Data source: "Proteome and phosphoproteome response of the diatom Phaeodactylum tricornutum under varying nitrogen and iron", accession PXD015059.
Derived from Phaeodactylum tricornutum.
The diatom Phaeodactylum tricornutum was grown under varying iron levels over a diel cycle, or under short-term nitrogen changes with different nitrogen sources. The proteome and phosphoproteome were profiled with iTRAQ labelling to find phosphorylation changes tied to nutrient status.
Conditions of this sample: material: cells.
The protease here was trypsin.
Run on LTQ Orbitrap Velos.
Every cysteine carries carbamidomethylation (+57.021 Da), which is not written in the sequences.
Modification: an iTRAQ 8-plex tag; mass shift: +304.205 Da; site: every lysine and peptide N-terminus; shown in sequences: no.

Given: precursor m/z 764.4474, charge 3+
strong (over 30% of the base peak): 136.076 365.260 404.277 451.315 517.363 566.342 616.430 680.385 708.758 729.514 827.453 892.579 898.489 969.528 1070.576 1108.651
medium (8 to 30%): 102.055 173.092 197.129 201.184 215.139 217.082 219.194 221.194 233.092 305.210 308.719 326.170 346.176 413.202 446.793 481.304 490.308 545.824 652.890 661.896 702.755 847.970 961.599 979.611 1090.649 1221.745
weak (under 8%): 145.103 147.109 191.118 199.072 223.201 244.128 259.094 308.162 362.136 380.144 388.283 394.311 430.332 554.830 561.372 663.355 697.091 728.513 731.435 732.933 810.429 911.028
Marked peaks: 451.32 is y1, 566.34 is y2, 680.39 is y3, 827.45 is y4, 898.49 is y5, 969.53 is y6, 1070.58 is y7, 404.28 is b1, 517.36 is b2, 616.43 is b3, 729.51 is b4, 892.58 is b5, 979.61 is b6, 1108.65 is b7, 1221.75 is b8, 663.36 is y3-NH3, 810.43 is y4-NH3, 961.60 is b6-H2O, 1090.65 is b7-H2O, 173.09 is TA internal, 197.13 is IT-H2O internal, 199.07 is SE-H2O internal, 215.14 is IT internal, 217.08 is SE internal, 244.13 is TAA internal, 362.14 is YSE-H2O internal, 380.14 is YSE internal, 102.06 is immonium E, 136.08 is immonium Y, 305.21 is whole tag
Suggested sequence: VLVLYSEITAAFNDK (99%)
Monoisotopic mass: 2290.3034 Da
Mass error: +7.4 ppm
Intensity explained: 68%
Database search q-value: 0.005
Source protein: ADP/ATP translocase (PTTT1_LOCUS19544, A0A8J9X2W8)
Specificity: one end was not made by the enzyme
Order taken from the database: none